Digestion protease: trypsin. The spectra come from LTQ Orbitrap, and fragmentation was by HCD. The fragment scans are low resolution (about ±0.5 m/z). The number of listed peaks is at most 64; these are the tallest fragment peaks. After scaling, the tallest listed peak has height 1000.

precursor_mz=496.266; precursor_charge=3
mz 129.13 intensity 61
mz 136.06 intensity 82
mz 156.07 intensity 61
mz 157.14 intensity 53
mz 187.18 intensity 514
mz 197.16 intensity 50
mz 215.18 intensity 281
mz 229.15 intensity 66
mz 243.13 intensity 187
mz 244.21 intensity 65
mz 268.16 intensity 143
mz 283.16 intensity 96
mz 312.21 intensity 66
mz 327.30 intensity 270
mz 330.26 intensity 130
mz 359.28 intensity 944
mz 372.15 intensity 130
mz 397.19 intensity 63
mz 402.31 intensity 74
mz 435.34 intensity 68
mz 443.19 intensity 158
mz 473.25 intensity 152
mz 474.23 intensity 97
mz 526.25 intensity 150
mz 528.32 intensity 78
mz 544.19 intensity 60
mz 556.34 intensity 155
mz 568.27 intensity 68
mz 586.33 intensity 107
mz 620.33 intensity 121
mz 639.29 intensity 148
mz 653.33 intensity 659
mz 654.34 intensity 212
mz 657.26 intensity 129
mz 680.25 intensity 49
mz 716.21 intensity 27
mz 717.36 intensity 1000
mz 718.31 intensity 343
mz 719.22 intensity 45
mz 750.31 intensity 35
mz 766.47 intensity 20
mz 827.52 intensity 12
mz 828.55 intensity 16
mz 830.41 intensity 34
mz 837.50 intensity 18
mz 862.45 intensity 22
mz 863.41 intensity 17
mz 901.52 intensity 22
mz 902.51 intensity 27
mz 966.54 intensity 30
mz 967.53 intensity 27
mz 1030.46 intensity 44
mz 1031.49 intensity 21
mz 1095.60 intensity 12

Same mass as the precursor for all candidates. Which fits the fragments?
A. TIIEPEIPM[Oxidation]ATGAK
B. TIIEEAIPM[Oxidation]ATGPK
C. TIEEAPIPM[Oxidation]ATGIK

B. Ion matches (b and y): 3 for A, 12 for B and 3 for C.

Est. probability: 98%
Ion assignments: 717.36: y7, 359.28: y7(2+), 187.18: a2, 718.31: y7+i, 215.18: b2, 473.25: y5, 639.29: b6-18, 657.26: b6, 620.33: y6, 586.33: b5, 283.16: y3-18, 402.31: y4, 568.27: b5-18, 129.13: y1-18, 197.16: b2-18, 1030.46: y10, 830.41: y8, 901.52: y9, 1031.49: y10+i